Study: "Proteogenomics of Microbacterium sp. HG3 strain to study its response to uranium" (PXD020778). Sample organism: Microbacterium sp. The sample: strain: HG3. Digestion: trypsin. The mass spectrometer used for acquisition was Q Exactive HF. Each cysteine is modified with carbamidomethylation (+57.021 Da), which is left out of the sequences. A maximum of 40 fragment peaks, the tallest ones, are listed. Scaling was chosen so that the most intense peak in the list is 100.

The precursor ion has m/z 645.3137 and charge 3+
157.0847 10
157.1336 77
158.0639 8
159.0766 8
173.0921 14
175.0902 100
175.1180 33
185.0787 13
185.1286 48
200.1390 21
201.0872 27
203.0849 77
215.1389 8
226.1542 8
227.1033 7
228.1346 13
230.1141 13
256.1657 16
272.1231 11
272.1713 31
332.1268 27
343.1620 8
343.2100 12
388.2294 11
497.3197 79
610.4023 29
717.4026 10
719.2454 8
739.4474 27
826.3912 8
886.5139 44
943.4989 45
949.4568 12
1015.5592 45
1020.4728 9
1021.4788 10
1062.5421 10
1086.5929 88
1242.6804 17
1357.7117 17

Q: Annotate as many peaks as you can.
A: 175.0902: a2; 1086.5929: y9; 497.3197: y4; 203.0849: b2; 1015.5592: y8; 886.5139: y7; 175.1180: y1; 272.1713: y2; 610.4023: y5; 332.1268: b3; 201.0872: int(AE); 739.4474: y6; 1357.7117: y12; 1242.6804: y11; 173.0921: int(AE-CO); 228.1346: int(GVA); 272.1231: int(DGV); 159.0766: int(SA); 226.1542: int(PK); 343.1620: int(ADGV)

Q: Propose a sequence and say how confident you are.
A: MAESSADGVAEFELPKPR
Probability correct: 99%
Further peaks fit a co-eluting peptide: AIALETELAGHHWDNVR (3+, m/z 644.66): 185.1286: b2; 256.1657: b3; 388.2294: y3; 826.3912: y6; 1020.4728: y8